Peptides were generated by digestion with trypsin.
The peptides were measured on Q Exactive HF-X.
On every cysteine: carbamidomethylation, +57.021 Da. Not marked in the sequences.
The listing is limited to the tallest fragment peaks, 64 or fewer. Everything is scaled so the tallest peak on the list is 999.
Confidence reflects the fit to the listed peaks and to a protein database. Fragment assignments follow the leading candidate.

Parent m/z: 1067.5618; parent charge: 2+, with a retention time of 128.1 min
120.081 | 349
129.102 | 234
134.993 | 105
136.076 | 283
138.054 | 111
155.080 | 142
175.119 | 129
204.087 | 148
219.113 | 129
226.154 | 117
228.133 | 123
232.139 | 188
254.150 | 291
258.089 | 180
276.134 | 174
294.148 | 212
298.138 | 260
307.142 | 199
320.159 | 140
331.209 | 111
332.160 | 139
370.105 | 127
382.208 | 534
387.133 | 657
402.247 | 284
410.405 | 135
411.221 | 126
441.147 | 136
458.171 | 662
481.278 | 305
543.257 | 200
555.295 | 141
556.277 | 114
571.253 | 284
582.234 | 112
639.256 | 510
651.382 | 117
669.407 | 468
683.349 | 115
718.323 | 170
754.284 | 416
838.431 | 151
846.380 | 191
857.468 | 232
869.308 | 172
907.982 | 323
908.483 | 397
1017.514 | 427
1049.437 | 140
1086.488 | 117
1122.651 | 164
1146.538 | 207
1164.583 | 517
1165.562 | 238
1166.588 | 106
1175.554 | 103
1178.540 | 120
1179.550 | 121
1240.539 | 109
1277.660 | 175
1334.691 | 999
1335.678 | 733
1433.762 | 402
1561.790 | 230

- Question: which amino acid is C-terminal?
  Arginine, i.e. R.

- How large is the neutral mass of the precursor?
  It comes to 2133.109 Da, via (m/z − 1.00728) × 2.

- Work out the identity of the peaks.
  - 175.119: y1 +R
- 232.139: y2 +G
- 331.209: y3 +V
- 402.247: y4 +A
- 669.407: y7 +PAV
- 1017.514: y10 +CST
- 1164.583: y11 +F
- 1334.691: y13 +GL
- 1433.762: y14 +V
- 907.982: y18^2
- 219.113: b2 +FA
- 320.159: b3 +T
- 555.295: b6-H2O
- 683.349: b7-H2O
- 228.133: internal AVG
- 254.150: internal PGV
- 382.208: internal PGVQ
- 481.278: internal PGVQV
- 120.081: imm F
- 908.483: y18^2 M+1

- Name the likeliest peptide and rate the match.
  FATPGVQVGLFCSTPAVAVGR, very strong

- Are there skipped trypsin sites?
  None were missed.